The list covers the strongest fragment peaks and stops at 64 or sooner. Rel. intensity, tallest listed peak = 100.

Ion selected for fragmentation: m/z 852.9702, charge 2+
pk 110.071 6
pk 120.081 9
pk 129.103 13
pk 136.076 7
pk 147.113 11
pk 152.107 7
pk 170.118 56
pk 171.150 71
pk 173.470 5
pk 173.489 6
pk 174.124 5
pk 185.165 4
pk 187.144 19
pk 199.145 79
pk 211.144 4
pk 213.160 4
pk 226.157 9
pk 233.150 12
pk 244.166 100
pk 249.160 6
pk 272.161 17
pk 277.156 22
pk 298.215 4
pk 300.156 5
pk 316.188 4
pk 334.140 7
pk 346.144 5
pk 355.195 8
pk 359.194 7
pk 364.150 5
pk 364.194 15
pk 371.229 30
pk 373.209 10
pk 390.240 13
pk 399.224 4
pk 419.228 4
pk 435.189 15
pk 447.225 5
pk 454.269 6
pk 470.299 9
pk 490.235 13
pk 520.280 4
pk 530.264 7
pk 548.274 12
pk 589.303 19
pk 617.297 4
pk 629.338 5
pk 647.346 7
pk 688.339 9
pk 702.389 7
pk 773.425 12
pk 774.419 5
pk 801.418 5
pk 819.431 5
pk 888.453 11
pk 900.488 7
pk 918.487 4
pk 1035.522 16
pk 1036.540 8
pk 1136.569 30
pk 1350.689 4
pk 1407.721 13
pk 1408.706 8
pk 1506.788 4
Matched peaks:
  147.113 y(1) +K
  244.166 y(2) +P
  359.194 y(3) +D
  490.235 y(4) +M
  589.303 y(5) +V
  702.389 y(6) +I
  773.425 y(7) +A
  888.453 y(8) +D
  1035.522 y(9) +F
  1136.569 y(10) +T
  1350.689 y(11) +K(+86.04)
  1407.721 y(12) +G
  1506.788 y(13) +V
  199.145 b(2) +VV
  298.215 b(3) +V
  129.103 y(1)-H2O
  226.157 y(2)-H2O
  171.150 a(2)
  185.165 internal IV-CO
  213.160 internal IV
  272.161 internal GK(+86.04)
  300.156 internal DAI
  316.188 internal K(+86.04)T
  334.140 internal FDA
  346.144 internal VMD
  364.150 internal TFD
  371.229 internal VGK(+86.04)
  373.209 internal GK(+86.04)T
  399.224 internal DAIV
  435.189 internal TFDA
  447.225 internal FDAI
  470.299 internal VVGK(+86.04)
  520.280 internal GK(+86.04)TF
  120.081 immonium F
ID: VVVGK(+86.04)TFDAIVMDPK - 90%
Modified residues: hydroxyisobutyrylation on K5
Elemental formula: C78H129N17O23S
Monoisotopic mass: 1703.9168 Da
Backbone bonds with an ion: 13 of 14
Protein's organism: Mus musculus
Neutral mass: 1703.926 Da
Stretches of unproven order: none

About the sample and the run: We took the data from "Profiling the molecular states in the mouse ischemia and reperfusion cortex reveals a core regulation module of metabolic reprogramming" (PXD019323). Organism(s): Mus musculus. Protein digestion was performed with trypsin. Instrument: Q Exactive Plus (fragmentation by HCD).